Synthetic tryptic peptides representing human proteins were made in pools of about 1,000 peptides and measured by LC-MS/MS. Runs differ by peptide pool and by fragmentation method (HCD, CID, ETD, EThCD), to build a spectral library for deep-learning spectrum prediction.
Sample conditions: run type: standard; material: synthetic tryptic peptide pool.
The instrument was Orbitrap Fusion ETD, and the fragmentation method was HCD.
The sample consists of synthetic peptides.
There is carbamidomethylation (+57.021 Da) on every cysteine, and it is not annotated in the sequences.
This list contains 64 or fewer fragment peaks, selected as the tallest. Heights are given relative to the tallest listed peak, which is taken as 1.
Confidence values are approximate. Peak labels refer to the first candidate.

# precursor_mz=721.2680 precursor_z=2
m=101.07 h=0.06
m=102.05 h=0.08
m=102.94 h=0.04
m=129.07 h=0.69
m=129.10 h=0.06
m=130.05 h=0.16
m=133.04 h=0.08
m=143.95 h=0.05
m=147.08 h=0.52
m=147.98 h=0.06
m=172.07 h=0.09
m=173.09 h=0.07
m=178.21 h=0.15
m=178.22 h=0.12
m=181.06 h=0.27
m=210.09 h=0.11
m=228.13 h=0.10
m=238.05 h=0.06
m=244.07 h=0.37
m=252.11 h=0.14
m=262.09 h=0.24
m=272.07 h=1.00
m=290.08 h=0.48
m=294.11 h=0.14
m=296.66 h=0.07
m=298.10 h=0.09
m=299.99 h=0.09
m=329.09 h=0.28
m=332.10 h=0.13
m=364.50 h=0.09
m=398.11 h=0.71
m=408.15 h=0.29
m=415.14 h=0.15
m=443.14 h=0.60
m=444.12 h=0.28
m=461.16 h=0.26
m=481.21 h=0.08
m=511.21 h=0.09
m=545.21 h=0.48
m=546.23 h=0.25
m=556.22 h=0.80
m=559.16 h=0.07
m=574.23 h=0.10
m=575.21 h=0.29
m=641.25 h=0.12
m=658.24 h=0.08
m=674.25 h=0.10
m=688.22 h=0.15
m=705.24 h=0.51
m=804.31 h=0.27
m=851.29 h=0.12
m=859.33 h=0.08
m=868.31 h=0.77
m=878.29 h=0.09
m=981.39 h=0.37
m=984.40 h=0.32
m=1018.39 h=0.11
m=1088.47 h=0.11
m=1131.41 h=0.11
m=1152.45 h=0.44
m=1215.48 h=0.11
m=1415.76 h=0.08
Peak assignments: 147.08 y1 +Q; 294.11 y2 +M[Oxidation]; 408.15 y3 +N; 545.21 y4 +H; 705.24 y5 +C; 868.31 y6 +Y; 981.39 y7 +L; 1152.45 y9 +GN; 290.08 b2 +EC; 574.23 b5 +GNL; 129.07 y1-H2O; 130.05 y1-NH3; 481.21 y4-CH4SO; 641.25 y5-CH4SO; 688.22 y5-NH3; 804.31 y6-CH4SO; 851.29 y6-NH3; 1088.47 y9-CH4SO; 272.07 b2-H2O; 329.09 b3-H2O; 443.14 b4-H2O; 444.12 b4-NH3; 556.22 b5-H2O; 102.05 a1; 262.09 a2; 546.23 a5; 172.07 int. GN; 228.13 int. NL; 252.11 int. HN; 298.10 int. CH; 332.10 int. CGN; 461.16 int. YCH; 575.21 int. YCHN; 101.07 Q immonium; 133.04 C(cam) immonium
Interpretation: ECGNLYCHNM[Oxidation]Q - almost certain
Formula: C56H84N18O21S3; Calculated monoisotopic mass: 1440.5221 Da; Precursor error: -0.4 ppm; Intensity explained: 74%; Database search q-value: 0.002